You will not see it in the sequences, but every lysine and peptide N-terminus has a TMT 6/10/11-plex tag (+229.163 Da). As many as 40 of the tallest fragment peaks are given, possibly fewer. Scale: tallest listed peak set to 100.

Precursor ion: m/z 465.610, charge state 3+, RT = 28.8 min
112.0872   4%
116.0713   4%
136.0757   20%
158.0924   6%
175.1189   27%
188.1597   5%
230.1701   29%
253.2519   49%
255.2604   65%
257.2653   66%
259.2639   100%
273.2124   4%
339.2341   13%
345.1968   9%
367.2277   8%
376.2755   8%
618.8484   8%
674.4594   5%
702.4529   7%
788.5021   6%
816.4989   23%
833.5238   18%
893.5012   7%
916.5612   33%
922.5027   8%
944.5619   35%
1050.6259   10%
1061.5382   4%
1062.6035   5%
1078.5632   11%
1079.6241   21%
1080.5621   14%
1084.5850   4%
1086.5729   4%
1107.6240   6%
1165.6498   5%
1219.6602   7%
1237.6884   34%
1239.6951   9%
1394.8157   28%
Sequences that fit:
- N(deam)KNQYLR: secure, 99%
Bond coverage: 6 of 6; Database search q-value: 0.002
Annotated peaks: b4 944.5619, a4 916.5612, intact tag 230.1701, p 1394.8157, y1 175.1189, b3 816.4989, a5 1079.6241, imm. Y 136.0757, y6 1050.6259, b1 345.1968, b2 702.4529, y1-NH3 158.0924, b5 1107.6240, a3 788.5021, a2 674.4594, imm. R-NH3 112.0872

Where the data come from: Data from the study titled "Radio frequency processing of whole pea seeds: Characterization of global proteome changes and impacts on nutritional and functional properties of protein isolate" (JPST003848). The sample is from Lathyrus oleraceus subsp. oleraceus. Sample details: material: seed protein isolate. Digestion of the proteins employed trypsin. Which instrument? Q Exactive.